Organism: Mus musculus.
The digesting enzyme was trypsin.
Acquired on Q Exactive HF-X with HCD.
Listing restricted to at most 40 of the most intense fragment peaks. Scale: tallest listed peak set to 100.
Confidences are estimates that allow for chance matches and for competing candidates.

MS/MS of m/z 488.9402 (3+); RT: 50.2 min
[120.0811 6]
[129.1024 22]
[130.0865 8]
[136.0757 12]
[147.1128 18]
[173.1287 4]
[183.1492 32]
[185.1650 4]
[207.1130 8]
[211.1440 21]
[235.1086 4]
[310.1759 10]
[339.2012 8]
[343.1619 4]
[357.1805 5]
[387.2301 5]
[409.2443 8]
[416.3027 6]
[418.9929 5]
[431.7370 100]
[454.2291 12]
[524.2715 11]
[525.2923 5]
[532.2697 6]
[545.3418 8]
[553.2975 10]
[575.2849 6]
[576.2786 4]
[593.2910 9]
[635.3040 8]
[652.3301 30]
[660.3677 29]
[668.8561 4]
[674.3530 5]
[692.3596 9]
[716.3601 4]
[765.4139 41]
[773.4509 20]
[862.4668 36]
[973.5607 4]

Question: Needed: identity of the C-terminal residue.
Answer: K (lysine).

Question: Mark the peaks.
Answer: 147.11 y1 +K, 416.30 y3 +IR, 545.34 y4 +E, 660.37 y5 +D, 773.45 y6 +L, 387.23 y6^2+, 973.56 y8 +TV, 668.86 y11^2+ +SFE, 593.29 b5, 692.36 b6 +V, 129.10 y1-H2O, 130.09 y1-NH3, 575.28 b5-H2O, 674.35 b6-H2O, 120.08 imm F

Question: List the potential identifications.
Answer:
* KSFETVLDEIRK: firm

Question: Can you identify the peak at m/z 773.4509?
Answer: Ion y6 is the peak at m/z 773.4509: the last 6 residues (LDEIRK), charge 1+.

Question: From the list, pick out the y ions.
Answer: y1, y3, y4, y5, y6, y8 and y11.

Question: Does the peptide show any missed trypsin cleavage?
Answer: Missed after K1 and R11; count 2.

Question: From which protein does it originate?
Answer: Proline and serine-rich protein 1 (Proser1, Q5PRE5), residues 4 to 15.